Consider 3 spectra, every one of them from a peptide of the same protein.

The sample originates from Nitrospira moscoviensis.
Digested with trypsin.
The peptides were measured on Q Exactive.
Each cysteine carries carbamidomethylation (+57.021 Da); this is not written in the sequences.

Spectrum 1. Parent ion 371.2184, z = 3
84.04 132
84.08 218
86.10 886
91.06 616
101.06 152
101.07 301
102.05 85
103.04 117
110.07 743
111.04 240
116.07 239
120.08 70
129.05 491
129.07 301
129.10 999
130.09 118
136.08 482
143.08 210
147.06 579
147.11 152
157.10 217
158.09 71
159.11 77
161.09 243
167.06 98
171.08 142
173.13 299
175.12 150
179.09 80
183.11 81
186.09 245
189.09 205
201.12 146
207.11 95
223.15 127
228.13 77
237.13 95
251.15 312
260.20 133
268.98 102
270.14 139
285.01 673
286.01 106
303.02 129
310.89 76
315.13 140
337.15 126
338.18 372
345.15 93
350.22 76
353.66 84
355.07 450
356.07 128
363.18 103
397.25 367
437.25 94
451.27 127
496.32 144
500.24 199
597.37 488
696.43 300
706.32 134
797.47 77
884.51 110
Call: AGVSTVTVHLK - almost certain
Peak assignments:
y(1)-H2O 129.10
imm. L/I 86.10
imm. H 110.07
y(5) 597.37
internal TVH 338.18
y(3) 397.25
a(2) 101.07
b(2) 129.07
y(6) 696.43
imm. K-NH3 84.08
y(1) 147.11
y(4) 496.32
y(2) 260.20
internal TVHL 451.27
y(1)-NH3 130.09
y(8) 884.51
internal VTVH 437.25
b(3) 228.13
internal VHL 350.22

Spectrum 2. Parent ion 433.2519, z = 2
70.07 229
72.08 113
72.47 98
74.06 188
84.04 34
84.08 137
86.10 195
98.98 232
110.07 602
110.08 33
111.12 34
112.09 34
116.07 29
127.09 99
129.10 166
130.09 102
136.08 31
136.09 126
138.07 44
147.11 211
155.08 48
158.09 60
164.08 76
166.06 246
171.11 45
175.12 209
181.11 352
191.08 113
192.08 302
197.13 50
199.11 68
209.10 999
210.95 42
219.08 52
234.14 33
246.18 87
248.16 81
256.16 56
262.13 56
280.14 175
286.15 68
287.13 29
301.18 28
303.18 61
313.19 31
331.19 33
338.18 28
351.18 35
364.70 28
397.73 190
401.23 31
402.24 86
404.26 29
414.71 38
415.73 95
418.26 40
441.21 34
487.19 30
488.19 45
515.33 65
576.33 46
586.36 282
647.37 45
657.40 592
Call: AHAALVGAR - almost certain
Peak assignments:
b(2) 209.10
imm. H 110.07
y(7) 657.40
a(2) 181.11
y(6) 586.36
y(1) 175.12
imm. L/I 86.10
y(8)++ 397.73
b(3) 280.14
imm. V 72.08
y(4) 402.24
y(3)-NH3 286.15
y(5) 515.33
y(3) 303.18
y(1)-NH3 158.09
internal AAL 256.16
b(3)-H2O 262.13
b(4) 351.18
imm. R-NH3 112.09

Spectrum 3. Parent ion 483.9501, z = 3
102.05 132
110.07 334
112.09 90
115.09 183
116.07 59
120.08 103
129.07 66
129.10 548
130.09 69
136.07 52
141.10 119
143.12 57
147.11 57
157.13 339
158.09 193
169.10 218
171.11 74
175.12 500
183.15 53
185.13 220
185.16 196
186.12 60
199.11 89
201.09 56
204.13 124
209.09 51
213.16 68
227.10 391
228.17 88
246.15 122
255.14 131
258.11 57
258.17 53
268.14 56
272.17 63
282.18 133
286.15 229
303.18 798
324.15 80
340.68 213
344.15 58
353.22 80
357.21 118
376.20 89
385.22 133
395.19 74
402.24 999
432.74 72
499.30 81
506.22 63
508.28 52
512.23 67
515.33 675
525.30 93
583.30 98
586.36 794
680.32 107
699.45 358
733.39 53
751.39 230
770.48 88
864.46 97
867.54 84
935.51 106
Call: VKEPEPALALVGAR - almost certain
Peak assignments:
y(4) 402.24
y(3) 303.18
y(6) 586.36
y(5) 515.33
y(1) 175.12
internal EP 227.10
y(7) 699.45
internal AL-CO 157.13
b(7) 751.39
y(3)-NH3 286.15
internal AL 185.13
internal PA 169.10
b(6)++ 340.68
internal LV-CO 185.16
y(1)-NH3 158.09
internal PAL 282.18
y(4)-NH3 385.22
imm. E 102.05
y(2) 246.15
internal PA-CO 141.10
b(3) 357.21
b(9) 935.51
b(5) 583.30
imm. R-NH3 112.09
b(7)++ 376.20
internal EP-CO 199.11
y(8) 770.48
b(2) 228.17
y(9) 867.54
internal PEP 324.15
internal PALA 353.22
internal PEPA 395.19
b(8)++ 432.74
internal LV 213.16
internal GA 129.07
b(7)-H2O 733.39
y(5)++ 258.17
internal PEPAL 508.28
internal EP-H2O 209.09

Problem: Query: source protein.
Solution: Multidrug efflux system protein (NITMOv2_0022, A0A0K2G680).

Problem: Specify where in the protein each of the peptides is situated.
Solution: AGVSTVTVHLK (87-97), AHAALVGAR (422-430), VKEPEPALALVGAR (1017-1030).

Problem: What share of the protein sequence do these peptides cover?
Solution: Coverage 3% (34/1031 residues).